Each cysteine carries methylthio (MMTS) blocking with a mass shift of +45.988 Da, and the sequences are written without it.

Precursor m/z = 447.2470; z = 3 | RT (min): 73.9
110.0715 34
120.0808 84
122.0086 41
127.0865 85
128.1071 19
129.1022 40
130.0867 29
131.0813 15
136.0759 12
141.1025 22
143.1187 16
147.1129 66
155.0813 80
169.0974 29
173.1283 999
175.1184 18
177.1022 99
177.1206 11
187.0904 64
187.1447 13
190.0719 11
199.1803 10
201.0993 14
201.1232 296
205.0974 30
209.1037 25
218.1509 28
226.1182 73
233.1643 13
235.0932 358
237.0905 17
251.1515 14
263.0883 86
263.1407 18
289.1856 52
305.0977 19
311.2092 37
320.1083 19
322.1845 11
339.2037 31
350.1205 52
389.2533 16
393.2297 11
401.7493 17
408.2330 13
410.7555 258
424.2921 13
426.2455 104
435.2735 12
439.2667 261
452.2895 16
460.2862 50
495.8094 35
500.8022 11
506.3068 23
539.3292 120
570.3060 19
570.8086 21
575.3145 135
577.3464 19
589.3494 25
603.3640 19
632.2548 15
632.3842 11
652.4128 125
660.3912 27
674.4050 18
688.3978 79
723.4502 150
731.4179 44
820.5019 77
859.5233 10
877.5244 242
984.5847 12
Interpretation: SLCLGPALIHAAK (confidence 99%)
Formula: C59H102N16O15S2
Monoisotopic mass: 1338.7152 Da
Cleavages seen: 11 of 12
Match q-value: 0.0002
From protein: Succinate dehydrogenase cytochrome b560 subunit, mitochondrial (Sdhc, F7FI92)
Residues: 105-117
Order taken from the database: S1-L2
Identified fragments:
mz,ion
110.0715,immonium H
127.0865,internal-GP-CO
129.1022,y1-H2O
130.0867,y1-NH3
141.1025,internal-PA-CO
147.1129,y1
155.0813,internal-GP
169.0974,internal-PA
173.1283,a2
201.1232,b2
209.1037,internal-HA
218.1509,y2
226.1182,internal-GPA
235.0932,internal-LC-CO
251.1515,internal-IH
263.0883,internal-LC
289.1856,y3
320.1083,internal-CLG
322.1845,internal-IHA
339.2037,internal-LGPA
350.1205,b3
408.2330,y4-H2O
410.7555,y8++
426.2455,y4
435.2735,internal-ALIH
439.2667,y9++
495.8094,y10++
539.3292,y5
570.3060,y11++
570.8086,y11++ iso1
603.3640,internal-PALIHA
652.4128,y6
723.4502,y7
820.5019,y8
877.5244,y9

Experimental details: The sample was sourced from Rattus norvegicus. Protease used: trypsin. Spectra were acquired by HCD fragmentation; the instrument was Orbitrap Exploris 480.